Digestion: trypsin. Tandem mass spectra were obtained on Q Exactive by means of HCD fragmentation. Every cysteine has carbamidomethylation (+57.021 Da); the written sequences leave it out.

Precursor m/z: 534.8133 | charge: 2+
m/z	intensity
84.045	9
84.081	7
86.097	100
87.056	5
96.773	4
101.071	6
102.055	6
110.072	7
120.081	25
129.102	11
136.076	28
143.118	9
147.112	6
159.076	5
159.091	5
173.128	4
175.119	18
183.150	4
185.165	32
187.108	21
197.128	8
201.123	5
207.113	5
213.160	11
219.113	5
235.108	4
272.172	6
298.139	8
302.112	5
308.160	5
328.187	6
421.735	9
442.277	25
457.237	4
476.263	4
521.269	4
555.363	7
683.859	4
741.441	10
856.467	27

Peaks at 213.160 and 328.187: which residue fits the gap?
The gap comes to 115.027. The residue that fits is aspartate (D), residue mass 115.027.

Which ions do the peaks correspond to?
y1 +R (175.119) | y4 +PGL (442.277) | y5 +I (555.363) | y6 +W (741.441) | y7 +D (856.467) | b2 +LV (213.160) | b3 +D (328.187) | a2 (185.165) | internal DW (302.112) | L/I immonium (86.097) | W immonium (159.091)

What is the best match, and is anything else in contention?
LVDWIPGLR (confidence 99%)

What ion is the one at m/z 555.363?
mz=555.363; ion=y5; description=the last 5 residues (IPGLR), charge 1+